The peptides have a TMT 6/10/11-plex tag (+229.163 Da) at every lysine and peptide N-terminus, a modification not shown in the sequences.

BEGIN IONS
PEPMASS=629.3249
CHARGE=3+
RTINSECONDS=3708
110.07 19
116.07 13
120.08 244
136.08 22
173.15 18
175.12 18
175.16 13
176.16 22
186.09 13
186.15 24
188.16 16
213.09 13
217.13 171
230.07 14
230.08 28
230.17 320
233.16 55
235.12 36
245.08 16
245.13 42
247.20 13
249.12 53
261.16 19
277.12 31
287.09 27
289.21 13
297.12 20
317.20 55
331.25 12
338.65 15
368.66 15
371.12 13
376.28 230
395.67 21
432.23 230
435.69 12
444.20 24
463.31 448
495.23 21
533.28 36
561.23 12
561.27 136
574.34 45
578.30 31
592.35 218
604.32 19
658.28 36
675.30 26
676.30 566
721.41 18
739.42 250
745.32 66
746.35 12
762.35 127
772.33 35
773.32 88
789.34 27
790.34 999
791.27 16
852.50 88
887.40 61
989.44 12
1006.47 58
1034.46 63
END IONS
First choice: SDQ(+0.98)DNPFIFESK 99%
Elemental formula: C79[13C]8H130N16[15N]2O28
Theoretical neutral mass: 1884.9511 Da
Precursor mass error: +0.9 ppm
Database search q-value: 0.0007
Precursor neutral mass: 1884.953 Da
Peak labels: 376.28 (y1) | 463.31 (y2) | 592.35 (y3) | 739.42 (y4) | 852.50 (y5) | 317.20 (b1) | 432.23 (b2) | 561.27 (b3) | 676.30 (b4) | 790.34 (b5) | 887.40 (b6) | 1034.46 (b7) | 574.34 (y3-H2O) | 721.41 (y4-H2O) | 658.28 (b4-H2O) | 772.33 (b5-H2O) | 773.32 (b5-NH3) | 289.21 (a1) | 533.28 (a3) | 762.35 (a5) | 1006.47 (a7) | 217.13 (internal PF-CO) | 230.08 (internal DN) | 233.16 (internal FI-CO) | 245.08 (internal DQ(+0.98)) | 245.13 (internal PF) | 249.12 (internal FE-CO) | 261.16 (internal FI) | 277.12 (internal FE) | 120.08 (immonium F) | 230.17 (cleaved tag)

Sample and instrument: The biological source of the sample is Lathyrus oleraceus subsp. oleraceus. Sample conditions: material: seed protein isolate. For digestion, trypsin was used. Fragmentation: HCD; instrument: Q Exactive.